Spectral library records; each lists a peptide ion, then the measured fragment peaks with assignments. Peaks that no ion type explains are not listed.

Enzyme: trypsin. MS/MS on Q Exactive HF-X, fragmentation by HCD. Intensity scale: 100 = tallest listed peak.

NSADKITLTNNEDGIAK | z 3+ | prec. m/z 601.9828
[129.1041,100] [y1-H2O]
[130.0882,31] [y1-NH3]
[147.1148,72] [y1]
[174.0895,18] [a2]
[201.1264,24] [y2-NH3]
[202.0849,20] [b2]
[218.1527,55] [y2]
[388.2596,18] [y4]
[503.2879,16] [y5]
[632.3309,18] [y6]
[746.3769,25] [y7]
[860.4268,25] [y8]
[961.4656,19] [y9]
Estimated confidence: 99%

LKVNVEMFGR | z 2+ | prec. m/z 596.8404
[242.1896,38] [b2]
[341.2597,18] [b3]
[540.2951,34] [y9++]
[639.2999,27] [y5]
[738.3685,18] [y6]
[852.4138,56] [y7]
[951.4834,100] [y8]
Estimated confidence: 99%

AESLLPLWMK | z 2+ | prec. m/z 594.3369
[102.0565,16] [imm E]
[129.1037,11] [y1-H2O]
[147.1150,12] [y1]
[173.0946,56] [a2]
[201.0898,54] [b2]
[270.1114,23] [b3-H2O]
[288.1219,24] [b3]
[383.1974,13] [b4-H2O]
[464.2393,21] [y3]
[674.3782,100] [y5]
[787.4641,36] [y6]
[987.5853,40] [y8]
Estimated confidence: 99%